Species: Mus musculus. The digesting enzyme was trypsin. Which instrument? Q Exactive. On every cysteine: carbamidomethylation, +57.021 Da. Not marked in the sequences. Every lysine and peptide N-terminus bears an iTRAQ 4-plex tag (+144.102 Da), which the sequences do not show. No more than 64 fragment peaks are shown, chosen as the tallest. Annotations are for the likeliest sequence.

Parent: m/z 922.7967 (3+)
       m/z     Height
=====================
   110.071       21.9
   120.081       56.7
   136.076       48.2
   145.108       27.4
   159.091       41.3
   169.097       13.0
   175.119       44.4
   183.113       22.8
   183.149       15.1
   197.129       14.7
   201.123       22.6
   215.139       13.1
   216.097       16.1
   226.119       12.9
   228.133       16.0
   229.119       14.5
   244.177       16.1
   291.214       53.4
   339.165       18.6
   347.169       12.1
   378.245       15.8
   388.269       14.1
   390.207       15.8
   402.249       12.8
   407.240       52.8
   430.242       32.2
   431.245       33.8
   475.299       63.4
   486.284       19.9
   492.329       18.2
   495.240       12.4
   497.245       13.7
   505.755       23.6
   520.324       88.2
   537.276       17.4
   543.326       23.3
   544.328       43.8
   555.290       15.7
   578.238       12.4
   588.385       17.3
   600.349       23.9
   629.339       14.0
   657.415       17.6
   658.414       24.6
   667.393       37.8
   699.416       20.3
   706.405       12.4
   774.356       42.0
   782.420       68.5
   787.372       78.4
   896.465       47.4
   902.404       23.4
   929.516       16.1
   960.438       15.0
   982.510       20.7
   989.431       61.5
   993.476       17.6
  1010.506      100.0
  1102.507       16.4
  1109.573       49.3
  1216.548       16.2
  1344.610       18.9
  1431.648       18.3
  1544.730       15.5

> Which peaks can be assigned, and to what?
120.081 imm F, 136.076 imm Y, 145.108 cleaved tag, 175.119 y1, 183.113 int(LS-H2O), 201.123 int(LS), 216.097 int(TN), 228.133 int(NL), 244.177 b1, 390.207 y3, 407.240 b2, 492.329 a3, 520.324 b3, 537.276 y4, 667.393 b4, 782.420 b5, 787.372 y6, 896.465 b6, 902.404 y7, 982.510 a7, 989.431 y8, 993.476 b7-NH3, 1010.506 b7, 1102.507 y9, 1109.573 b8, 1216.548 y10, 1344.610 y12, 1431.648 y13, 1544.730 y14

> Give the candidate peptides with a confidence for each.
* VYLFDNNVILSGANLSDSYFTNR, probability 0.99

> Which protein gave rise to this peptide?
CDP-diacylglycerol--glycerol-3-phosphate 3-phosphatidyltransferase, mitochondrial (Pgs1, Q8BHF7), residues 220 to 242.

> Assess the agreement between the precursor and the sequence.
The theoretical value, m/z 922.8000, yields a relative error of -3.6 ppm.

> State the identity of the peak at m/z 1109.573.
Assignment for m/z 1109.573: b8, i.e. the first 8 residues (VYLFDNNV), charge 1+.

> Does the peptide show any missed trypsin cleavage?
There are none.